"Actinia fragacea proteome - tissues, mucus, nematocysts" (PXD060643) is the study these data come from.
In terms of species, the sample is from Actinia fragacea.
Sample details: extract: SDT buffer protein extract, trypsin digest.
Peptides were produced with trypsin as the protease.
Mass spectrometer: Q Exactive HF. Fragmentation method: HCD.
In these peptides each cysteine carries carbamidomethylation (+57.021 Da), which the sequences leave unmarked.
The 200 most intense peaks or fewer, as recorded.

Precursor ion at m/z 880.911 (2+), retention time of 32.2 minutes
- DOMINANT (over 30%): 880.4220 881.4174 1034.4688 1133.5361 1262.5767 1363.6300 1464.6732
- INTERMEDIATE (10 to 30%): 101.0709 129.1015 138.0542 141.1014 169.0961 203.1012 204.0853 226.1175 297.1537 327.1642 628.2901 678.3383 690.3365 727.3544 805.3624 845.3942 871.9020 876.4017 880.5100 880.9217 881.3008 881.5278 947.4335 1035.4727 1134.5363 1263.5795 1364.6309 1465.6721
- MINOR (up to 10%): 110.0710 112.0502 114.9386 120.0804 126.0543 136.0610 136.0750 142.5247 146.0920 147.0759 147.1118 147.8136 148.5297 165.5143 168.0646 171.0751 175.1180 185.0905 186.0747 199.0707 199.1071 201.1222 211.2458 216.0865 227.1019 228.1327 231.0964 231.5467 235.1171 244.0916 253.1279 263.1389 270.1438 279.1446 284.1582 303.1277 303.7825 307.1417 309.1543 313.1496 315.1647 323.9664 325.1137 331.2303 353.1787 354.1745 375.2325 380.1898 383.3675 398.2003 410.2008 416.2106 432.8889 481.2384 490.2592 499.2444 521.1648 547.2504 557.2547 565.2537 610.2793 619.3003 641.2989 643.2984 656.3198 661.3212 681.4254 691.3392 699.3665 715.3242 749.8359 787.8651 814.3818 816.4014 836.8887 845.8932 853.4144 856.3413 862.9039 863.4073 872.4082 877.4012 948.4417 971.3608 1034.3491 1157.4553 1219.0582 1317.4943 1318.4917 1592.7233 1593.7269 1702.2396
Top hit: no reliable match
Measured neutral mass: 1759.807 Da